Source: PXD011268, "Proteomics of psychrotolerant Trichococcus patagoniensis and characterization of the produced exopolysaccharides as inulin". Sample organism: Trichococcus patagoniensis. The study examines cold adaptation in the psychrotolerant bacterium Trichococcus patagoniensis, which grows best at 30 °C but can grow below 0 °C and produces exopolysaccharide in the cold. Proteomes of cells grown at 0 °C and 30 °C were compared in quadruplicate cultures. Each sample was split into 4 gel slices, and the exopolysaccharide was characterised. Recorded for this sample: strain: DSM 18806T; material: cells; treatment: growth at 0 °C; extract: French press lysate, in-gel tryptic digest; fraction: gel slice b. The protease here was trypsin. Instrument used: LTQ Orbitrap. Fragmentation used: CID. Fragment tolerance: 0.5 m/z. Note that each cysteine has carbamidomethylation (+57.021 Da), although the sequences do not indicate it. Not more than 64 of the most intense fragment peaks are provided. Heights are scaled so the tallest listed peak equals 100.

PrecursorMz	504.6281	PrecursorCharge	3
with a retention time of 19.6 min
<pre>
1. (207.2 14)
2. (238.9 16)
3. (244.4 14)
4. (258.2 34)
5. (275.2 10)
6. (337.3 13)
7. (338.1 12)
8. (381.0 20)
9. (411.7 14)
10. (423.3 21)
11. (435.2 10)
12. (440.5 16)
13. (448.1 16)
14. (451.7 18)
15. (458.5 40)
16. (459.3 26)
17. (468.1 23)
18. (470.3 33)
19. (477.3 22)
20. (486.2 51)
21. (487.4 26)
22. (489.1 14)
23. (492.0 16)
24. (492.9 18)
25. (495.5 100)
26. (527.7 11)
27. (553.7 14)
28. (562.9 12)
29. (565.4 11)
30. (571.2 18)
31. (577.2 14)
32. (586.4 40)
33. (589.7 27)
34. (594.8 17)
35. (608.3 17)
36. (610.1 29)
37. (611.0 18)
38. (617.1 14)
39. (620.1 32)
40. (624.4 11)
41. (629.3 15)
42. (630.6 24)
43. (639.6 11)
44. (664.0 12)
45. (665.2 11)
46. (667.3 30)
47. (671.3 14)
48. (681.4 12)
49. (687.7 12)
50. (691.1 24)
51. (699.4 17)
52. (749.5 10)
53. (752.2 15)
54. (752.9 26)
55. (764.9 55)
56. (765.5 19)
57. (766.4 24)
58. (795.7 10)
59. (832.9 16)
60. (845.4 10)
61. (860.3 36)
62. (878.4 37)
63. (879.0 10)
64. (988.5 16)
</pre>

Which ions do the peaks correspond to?
y4 = 459.3 | y9 = 845.4 | y9(2+) = 423.3 | y10(2+) +G = 451.7 | y13(2+) +IGV = 586.4 | b7 = 667.3 | b11(2+) = 470.3 | b13(2+) +NA = 562.9

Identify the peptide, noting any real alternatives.
1. IKVIGVGGAGSNAVNR [95%]